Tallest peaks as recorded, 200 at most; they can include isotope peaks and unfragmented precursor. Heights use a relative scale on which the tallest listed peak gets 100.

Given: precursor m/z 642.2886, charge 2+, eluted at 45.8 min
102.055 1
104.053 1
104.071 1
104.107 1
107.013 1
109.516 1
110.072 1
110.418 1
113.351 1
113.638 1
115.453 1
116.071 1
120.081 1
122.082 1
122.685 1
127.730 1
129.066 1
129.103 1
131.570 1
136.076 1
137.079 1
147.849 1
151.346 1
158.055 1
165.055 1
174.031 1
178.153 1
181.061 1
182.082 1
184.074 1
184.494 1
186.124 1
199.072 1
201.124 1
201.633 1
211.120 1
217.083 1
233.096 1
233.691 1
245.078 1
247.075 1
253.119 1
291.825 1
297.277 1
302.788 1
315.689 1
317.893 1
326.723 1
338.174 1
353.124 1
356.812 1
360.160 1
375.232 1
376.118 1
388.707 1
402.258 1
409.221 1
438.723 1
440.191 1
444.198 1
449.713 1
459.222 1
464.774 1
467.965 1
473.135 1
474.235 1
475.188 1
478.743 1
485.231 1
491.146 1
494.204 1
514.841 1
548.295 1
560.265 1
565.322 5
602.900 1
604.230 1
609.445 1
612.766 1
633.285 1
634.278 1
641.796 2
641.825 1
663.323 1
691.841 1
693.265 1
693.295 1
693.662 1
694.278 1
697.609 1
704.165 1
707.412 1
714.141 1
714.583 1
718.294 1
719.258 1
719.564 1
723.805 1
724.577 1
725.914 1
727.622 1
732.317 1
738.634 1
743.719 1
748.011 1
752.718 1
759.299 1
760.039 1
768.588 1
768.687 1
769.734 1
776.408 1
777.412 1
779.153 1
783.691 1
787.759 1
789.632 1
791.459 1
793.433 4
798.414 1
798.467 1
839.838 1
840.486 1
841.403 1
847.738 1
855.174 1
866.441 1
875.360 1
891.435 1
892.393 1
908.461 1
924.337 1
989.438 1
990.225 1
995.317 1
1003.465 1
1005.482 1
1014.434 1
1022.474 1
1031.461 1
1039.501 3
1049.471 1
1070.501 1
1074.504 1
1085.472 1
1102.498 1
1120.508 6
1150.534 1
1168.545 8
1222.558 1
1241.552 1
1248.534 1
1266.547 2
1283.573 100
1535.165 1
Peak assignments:
| m/z | ion |
|---|---|
| 182.082 | y1 +Y |
| 253.119 | y2 +A |
| 409.221 | y3 +R |
| 565.322 | y4 +R |
| 793.433 | y6 +LD |
| 908.461 | y7 +D |
| 1039.501 | y8 +M |
| 1168.545 | y9 +E |
| 245.078 | b2 +DE |
| 376.118 | b3 +M |
| 491.146 | b4 +D |
| 604.230 | b5 +L |
| 719.258 | b6 +D |
| 875.360 | b7 +R |
| 1031.461 | b8 +R |
| 1102.498 | b9 +A |
| 548.295 | y4-NH3 |
| 663.323 | y5-NH3 |
| 776.408 | y6-NH3 |
| 388.707 | y6-NH3^2+ |
| 891.435 | y7-NH3 |
| 1022.474 | y8-NH3 |
| 1150.534 | y9-H2O |
| 473.135 | b4-H2O |
| 1014.434 | b8-NH3 |
| 1085.472 | b9-NH3 |
| 217.083 | a2 |
| 1003.465 | a8 |
| 1074.504 | a9 |
| 633.285 | parent-H2O^2+ |
| 1283.573 | parent |
| 102.055 | imm E |
| 104.053 | imm M |
| 136.076 | imm Y |
| 137.079 | imm Y iso1 |
| 777.412 | y6-NH3 iso1 |
Call: DEMDLDRRAY (highly likely, 90%)
Chemical formula: C52H82N16O20S; Protein's organism: Homo sapiens; Measured neutral mass: 1282.563 Da; Stretches of unproven order: none

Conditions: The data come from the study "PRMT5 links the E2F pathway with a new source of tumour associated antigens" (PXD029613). The sample comes from Homo sapiens. Experimental condition: strain: HCT116; material: colon cancer cells. No protease step here; the peptides were measured undigested. MS used: Orbitrap Fusion Lumos.